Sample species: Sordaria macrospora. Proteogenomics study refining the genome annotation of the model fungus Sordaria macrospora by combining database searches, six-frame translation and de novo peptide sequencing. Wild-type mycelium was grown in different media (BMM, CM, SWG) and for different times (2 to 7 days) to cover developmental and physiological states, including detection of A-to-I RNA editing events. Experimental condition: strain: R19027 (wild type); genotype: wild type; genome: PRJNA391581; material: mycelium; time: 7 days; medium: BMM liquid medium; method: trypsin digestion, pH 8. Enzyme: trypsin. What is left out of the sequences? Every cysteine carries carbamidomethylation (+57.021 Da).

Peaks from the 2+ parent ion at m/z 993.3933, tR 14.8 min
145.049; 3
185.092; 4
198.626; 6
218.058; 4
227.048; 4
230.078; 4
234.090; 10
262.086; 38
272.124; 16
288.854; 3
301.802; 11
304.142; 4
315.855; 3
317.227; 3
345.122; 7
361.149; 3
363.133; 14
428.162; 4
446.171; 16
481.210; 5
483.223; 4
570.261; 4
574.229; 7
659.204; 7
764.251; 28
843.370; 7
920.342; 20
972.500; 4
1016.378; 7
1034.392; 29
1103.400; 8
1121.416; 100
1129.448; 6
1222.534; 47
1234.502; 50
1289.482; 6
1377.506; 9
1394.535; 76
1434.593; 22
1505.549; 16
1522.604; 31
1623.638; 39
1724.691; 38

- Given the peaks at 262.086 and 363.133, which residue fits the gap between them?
  The gap amounts to 101.047; the matching residue is threonine (T) at residue mass 101.048.

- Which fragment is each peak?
    764.251 y7
  920.342 y8 +R
  1034.392 y9 +N
  1121.416 y10 +S
  1234.502 y11 +L
  1394.535 y12 +C
  1522.604 y13 +Q
  1623.638 y14 +T
  1724.691 y15 +T
  262.086 b2 +TC
  363.133 b3 +T
  1222.534 b10
  1434.593 b12 +PD
  1016.378 y9-H2O
  1103.400 y10-H2O
  1377.506 y12-NH3
  1505.549 y13-NH3
  345.122 b3-H2O
  446.171 b4-H2O
  574.229 b5-H2O
  234.090 a2
  218.058 internal GC
  230.078 internal ND
  659.204 internal PDGCND

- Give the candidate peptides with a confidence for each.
  TCTTQCLSNRPDGCNDS
Conf.: 0.99

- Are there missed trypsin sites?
  No missed sites.

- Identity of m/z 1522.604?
  m/z 1522.604 is due to y13, that is, the last 13 residues (QCLSNRPDGCNDS), charge 1+.

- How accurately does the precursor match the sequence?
  The error is +2.4 ppm, given a calculated m/z of 993.3909.

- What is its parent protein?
  WD-like domain-containing protein (SMACR_09125, A0A8S8ZC47), residues 238 to 254.